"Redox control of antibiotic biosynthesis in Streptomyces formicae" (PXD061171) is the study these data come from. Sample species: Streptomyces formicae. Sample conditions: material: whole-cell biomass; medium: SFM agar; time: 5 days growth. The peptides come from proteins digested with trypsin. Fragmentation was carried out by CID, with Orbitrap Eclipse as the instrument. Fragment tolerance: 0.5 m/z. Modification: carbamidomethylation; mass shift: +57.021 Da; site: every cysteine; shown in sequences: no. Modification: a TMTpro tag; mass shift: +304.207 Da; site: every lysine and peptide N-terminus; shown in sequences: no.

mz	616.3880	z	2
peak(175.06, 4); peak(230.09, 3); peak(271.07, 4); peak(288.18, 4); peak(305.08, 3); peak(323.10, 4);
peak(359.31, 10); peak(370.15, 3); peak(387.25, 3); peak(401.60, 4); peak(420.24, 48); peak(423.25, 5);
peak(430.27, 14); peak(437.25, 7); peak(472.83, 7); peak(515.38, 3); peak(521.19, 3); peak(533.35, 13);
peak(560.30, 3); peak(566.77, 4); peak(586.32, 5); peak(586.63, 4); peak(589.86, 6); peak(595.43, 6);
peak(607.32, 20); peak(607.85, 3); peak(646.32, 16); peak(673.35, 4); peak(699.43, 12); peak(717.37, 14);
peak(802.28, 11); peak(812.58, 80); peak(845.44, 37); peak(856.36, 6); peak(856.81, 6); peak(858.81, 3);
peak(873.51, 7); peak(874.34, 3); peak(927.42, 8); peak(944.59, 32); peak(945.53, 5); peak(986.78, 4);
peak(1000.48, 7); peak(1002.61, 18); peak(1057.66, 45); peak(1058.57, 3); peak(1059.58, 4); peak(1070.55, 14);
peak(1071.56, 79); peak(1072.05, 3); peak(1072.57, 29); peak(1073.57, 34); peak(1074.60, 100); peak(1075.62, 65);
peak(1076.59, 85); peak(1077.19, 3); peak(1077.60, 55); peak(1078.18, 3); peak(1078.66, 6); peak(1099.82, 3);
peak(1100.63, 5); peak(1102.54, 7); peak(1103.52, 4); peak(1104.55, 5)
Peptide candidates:
1) DLLAQVLR, probability 0.99
Modified residues: only the fixed ones
Cleavages seen: 7 of 7
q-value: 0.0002
Organism: Streptomyces formicae
Residues whose order the peaks leave open: none
Identified fragments:
- 175.06: y1
- 288.18: y2
- 370.15: y3-NH3
- 387.25: y3
- 420.24: b1
- 533.35: b2
- 586.32: y5
- 607.32: p-H2O 2+
- 646.32: b3
- 699.43: y6
- 717.37: b4
- 812.58: y7
- 845.44: b5
- 944.59: b6
- 945.53: b6 isotope
- 1057.66: b7
- 1058.57: b7 isotope